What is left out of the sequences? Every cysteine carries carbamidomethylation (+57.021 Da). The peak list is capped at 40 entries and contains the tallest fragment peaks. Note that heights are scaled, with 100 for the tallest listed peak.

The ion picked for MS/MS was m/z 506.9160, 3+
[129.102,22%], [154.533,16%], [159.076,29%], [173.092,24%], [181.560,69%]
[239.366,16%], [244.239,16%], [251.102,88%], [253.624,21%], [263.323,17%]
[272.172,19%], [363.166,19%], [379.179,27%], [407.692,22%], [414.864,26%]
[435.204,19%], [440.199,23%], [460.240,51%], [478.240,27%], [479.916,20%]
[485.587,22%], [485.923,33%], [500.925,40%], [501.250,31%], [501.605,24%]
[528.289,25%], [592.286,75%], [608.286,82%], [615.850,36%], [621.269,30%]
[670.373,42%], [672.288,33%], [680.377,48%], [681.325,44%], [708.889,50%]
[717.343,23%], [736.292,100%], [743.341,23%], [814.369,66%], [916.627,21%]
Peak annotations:
  379.179 y3 +GM[Oxidation]R
  478.240 y4 +V
  592.286 y5 +N
  743.341 b7
  814.369 b8 +A
  407.692 b8 2+
  528.289 y5-CH4SO
  363.166 b7-H2O 2+
  485.587 prec-CH4SO 3+
  501.250 prec-NH3 3+
  485.923 prec-CH4SO 3+ 13C
Top candidate: THSTTSQAINVGM[Oxidation]R [90%]
Modifications: oxidation on M13
Molecular formula: C60H103N21O23S
Calculated mass: 1517.7256 Da
Error: +0.3 ppm
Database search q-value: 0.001
Protein match: Zinc phosphodiesterase ELAC protein 2 (Elac2, Q80Y81)
Protein positions: 697-710
Species: Mus musculus
Measured neutral mass: 1517.726 Da

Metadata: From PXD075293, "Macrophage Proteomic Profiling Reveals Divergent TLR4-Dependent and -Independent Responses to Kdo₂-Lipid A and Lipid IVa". Taxon: Mus musculus. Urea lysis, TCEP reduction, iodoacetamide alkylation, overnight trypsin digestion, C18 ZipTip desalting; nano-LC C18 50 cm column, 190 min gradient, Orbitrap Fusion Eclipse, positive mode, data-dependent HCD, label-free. Digestion enzyme: trypsin. Precursors were fragmented using HCD.